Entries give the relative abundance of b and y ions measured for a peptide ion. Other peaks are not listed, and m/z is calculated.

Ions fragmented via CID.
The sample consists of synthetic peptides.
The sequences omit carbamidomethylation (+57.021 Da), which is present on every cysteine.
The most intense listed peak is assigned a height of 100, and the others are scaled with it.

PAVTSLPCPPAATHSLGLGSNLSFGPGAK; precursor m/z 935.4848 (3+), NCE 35
369.21	1 b4
456.25	1 b5
569.33	5 b6
663.35	1 y7
885.96	2 b18^2
990.02	13 y21^2
1034.53	3 y11
1070.04	1 y22^2
1071.55	1 b22^2
1118.56	100 y23^2
1175.10	8 y24^2
1204.63	2 y13
1218.62	8 y25^2
1269.14	9 y26^2
1318.68	3 y27^2

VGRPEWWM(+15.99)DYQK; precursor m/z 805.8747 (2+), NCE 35
275.17	7 y2
313.20	22 b3
438.23	74 y3
529.75	15 b8^2
539.29	41 b5
553.26	15 y4
587.26	19 b9^2
601.25	4 y8^2
668.79	22 b10^2
700.30	22 y5
725.37	37 b6
732.82	15 b11^2
756.34	7 y11^2
886.38	19 y6
911.45	33 b7
1058.49	26 b8
1072.46	19 y7
1173.51	100 b9
1298.55	30 y9
1336.58	37 b10
1464.64	26 b11

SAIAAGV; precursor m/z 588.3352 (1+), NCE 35
175.11	2 y2
246.14	1 y3
272.16	8 b3
317.18	14 y4
343.20	23 b4
414.23	100 b5
430.27	13 y5
471.26	60 b6

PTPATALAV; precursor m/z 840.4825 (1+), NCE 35
367.20	8 b4
468.25	5 b5
474.29	1 y5
539.28	18 b6
642.38	47 y7
652.37	57 b7
723.40	100 b8

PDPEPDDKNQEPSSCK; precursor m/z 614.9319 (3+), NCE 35
213.09	8 b2
439.18	5 b4
539.25	2 y9^2
568.75	1 b10^2
578.26	10 y5
596.77	10 y10^2
633.27	3 b11^2
651.26	3 b6
702.81	33 y12^2
707.30	1 y6
766.29	2 b7
767.33	2 y13^2
815.85	100 y14^2
873.37	6 y15^2

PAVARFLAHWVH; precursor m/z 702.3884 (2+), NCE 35
255.15	8 y2
441.22	13 y3
482.28	29 b9^2
495.30	4 b5
533.29	4 y8^2
568.81	2 y9^2
575.32	100 b10^2
578.28	11 y4
618.34	4 y10^2
624.85	68 b11^2
642.37	2 b6
649.32	10 y5
653.86	6 y11^2
755.46	17 b7
762.40	2 y6
826.49	30 b8
909.47	2 y7
963.55	45 b9
1065.57	1 y8
1136.61	1 y9
1149.63	28 b10
1248.70	67 b11

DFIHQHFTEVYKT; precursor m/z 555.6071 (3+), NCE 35
248.16	8 y2
257.13	1 b4^2
263.10	27 b2
376.19	18 b3
389.69	29 b6^2
411.22	9 y3
463.22	59 b7^2
510.29	15 y4
513.25	26 b4
513.74	19 b8^2
576.79	14 y9^2
578.26	51 b9^2
627.80	72 b10^2
639.33	30 y5
641.30	11 b5
645.32	93 y10^2
701.86	100 y11^2
709.33	75 b11^2
740.38	44 y6
773.38	55 b12^2
775.39	7 y12^2
778.36	36 b6
887.45	15 y7
925.43	5 b7
1024.51	4 y8
1026.48	2 b8
1152.57	2 y9
1155.52	6 b9
1254.59	10 b10
1417.65	5 b11

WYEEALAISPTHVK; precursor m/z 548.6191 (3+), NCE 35
242.65	1 y4^2
246.18	2 y2
291.17	16 y5^2
334.69	41 y6^2
350.15	12 b2
383.24	4 y3
391.23	21 y7^2
426.75	31 y8^2
479.19	4 b3
483.29	16 y9^2
484.29	6 y4
518.81	17 y10^2
581.34	74 y5
583.33	49 y11^2
608.24	5 b4
647.85	78 y12^2
668.37	100 y6
679.27	7 b5
699.84	2 b12^2
729.39	59 y13^2
749.37	10 b13^2
781.46	30 y7
792.36	13 b6
852.49	14 y8
863.39	37 b7
965.58	2 y9
976.48	7 b8

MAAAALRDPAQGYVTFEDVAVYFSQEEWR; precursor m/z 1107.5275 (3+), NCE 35
361.20	11 y2
374.17	2 y5^2
484.75	1 b10^2
490.24	9 y3
491.22	2 y7^2
529.28	2 b6
572.76	1 y8^2
577.29	2 b12^2
619.28	22 y4
622.29	2 y9^2
657.81	2 y10^2
658.82	4 b13^2
685.38	6 b7
707.34	2 y11^2
708.36	5 b14^2
747.34	28 y5
758.88	4 b15^2
800.41	11 b8
829.38	7 y13^2
832.42	4 b16^2
834.37	66 y6
896.94	4 b17^2
897.46	9 b9
902.91	7 y14^2
953.44	4 y15^2
954.45	19 b18^2
968.50	7 b10
981.44	68 y7
1002.97	3 y16^2
1003.99	37 b19^2
1039.50	58 b20^2
1084.50	7 y17^2
1089.04	38 b21^2
1096.56	8 b11
1113.01	1 y18^2
1144.51	100 y8
1153.58	5 b12
1170.57	39 b22^2
1177.04	2 y19^2
1212.56	3 y20^2
1243.57	65 y9
1261.09	6 y21^2
1287.62	26 b24^2
1314.61	35 y10
1316.64	16 b13
1318.60	6 y22^2
1351.65	27 b25^2
1396.65	3 y23^2
1413.68	5 y11
1415.71	24 b14
1453.19	1 y24^2
1480.69	37 b27^2
1488.71	3 y25^2
1516.76	5 b15
1524.23	2 y26^2
1528.71	7 y12
1559.75	4 y27^2
1573.73	31 b28^2
1595.27	2 y28^2
1657.75	12 y13
1663.83	2 b16
1792.87	2 b17
1804.82	1 y14
1905.87	3 y15
1907.90	2 b18

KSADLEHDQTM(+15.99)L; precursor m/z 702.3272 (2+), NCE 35
279.14	10 y2
380.18	12 y3
402.20	19 b4
448.71	2 b8^2
508.24	8 y4
512.74	4 b9^2
515.28	10 b5
563.26	17 b10^2
623.27	8 y5
636.78	100 b11^2
638.28	8 y11^2
644.33	23 b6
760.33	33 y6
781.38	27 b7
889.37	15 y7
896.41	35 b8
1002.46	27 y8
1024.47	25 b9
1117.48	6 y9
1125.52	23 b10
1188.52	6 y10
1275.55	17 y11

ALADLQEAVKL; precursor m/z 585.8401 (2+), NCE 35
185.13	3 b2
256.17	2 b3
260.20	40 y2
359.27	5 y3
371.19	3 b4
430.30	3 y4
484.28	7 b5
493.78	3 y9^2
520.29	24 b10^2
559.34	6 y5
612.34	8 b6
687.40	7 y6
741.38	4 b7
800.49	3 y7
812.41	7 b8
911.48	100 b9
915.51	7 y8
986.55	16 y9
1039.58	6 b10

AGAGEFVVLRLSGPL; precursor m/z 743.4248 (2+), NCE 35
229.15	13 y2
286.18	31 y3
373.21	10 y4
386.17	4 b5
486.29	17 y5
500.78	1 b10^2
533.24	6 b6
557.32	2 b11^2
600.84	5 b12^2
615.37	4 y11^2
629.35	3 b13^2
632.30	15 b7
642.39	46 y6
643.88	12 y12^2
677.88	11 b14^2
679.40	2 y13^2
731.37	13 b8
755.48	42 y7
844.46	27 b9
854.55	49 y8
953.61	27 y9
1000.56	33 b10
1100.68	19 y10
1113.64	41 b11
1200.67	100 b12
1229.73	1 y11
1257.69	29 b13

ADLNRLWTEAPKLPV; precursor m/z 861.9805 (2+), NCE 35
300.16	1 b3
328.22	3 y3
414.20	1 b4
456.32	3 y4
520.79	1 y9^2
550.28	1 b9^2
553.37	5 y5
570.30	5 b5
577.33	4 y10^2
585.80	3 b10^2
624.41	5 y6
634.33	6 b11^2
655.39	3 y11^2
683.38	14 b6
698.37	13 b12^2
712.41	4 y12^2
753.45	5 y7
754.91	100 b13^2
768.95	56 y13^2
803.44	21 b14^2
826.46	9 y14^2
854.50	3 y8
869.46	7 b7
970.51	5 b8
1040.58	2 y9
1099.55	15 b9
1170.59	34 b10
1395.74	6 b12
1508.82	7 b13